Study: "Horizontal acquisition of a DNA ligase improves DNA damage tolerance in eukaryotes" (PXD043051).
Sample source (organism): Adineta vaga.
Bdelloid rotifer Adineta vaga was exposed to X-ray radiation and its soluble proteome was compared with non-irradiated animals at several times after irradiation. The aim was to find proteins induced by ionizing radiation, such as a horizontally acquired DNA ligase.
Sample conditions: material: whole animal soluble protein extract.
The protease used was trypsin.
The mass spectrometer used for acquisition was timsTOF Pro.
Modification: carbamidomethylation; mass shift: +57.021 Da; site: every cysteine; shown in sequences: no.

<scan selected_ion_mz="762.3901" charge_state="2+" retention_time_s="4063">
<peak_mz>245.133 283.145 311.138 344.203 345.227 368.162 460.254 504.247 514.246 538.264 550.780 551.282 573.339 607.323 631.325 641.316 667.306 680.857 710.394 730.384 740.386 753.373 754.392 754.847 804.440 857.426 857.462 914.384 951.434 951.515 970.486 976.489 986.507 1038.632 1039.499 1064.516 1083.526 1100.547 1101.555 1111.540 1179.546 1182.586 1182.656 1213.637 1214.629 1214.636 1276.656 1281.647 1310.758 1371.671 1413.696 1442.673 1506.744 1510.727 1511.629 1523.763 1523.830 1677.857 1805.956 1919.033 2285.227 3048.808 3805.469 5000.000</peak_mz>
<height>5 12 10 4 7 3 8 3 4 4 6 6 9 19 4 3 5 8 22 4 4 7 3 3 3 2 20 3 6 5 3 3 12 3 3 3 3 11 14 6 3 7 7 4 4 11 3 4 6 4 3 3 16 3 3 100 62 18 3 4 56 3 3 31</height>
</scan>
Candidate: YFINEFHIDGIR (prob. 99%)
Modified residues: none
Matched intensity: 48%
Neutral mass: 1522.766 Da
Residues whose order the peaks leave open: G10-R12
Identified fragments: 1523.763 = p; 710.394 = y6; 857.462 = y7; 607.323 = y10++; 1101.555 = y9 isotope; 986.507 = y8; 283.145 = a2; 1100.547 = y9; 311.138 = b2; 573.339 = y5; 460.254 = y4; 680.857 = y11++; 345.227 = y3; 753.373 = p-H2O++; 551.282 = y9++ isotope; 951.434 = b7; 550.780 = y9++; 667.306 = b5; 1213.637 = y10; 538.264 = b4; 1064.516 = b8; 1083.526 = y9-NH3; 1179.546 = b9; 504.247 = internal-FINE
Likely also present: GYFIKPTIFSGVKDDMQIAR [z=3] - 368.162 = b3; 976.489 = y8; 1677.857 = y15; 1805.956 = y16; 1919.033 = y17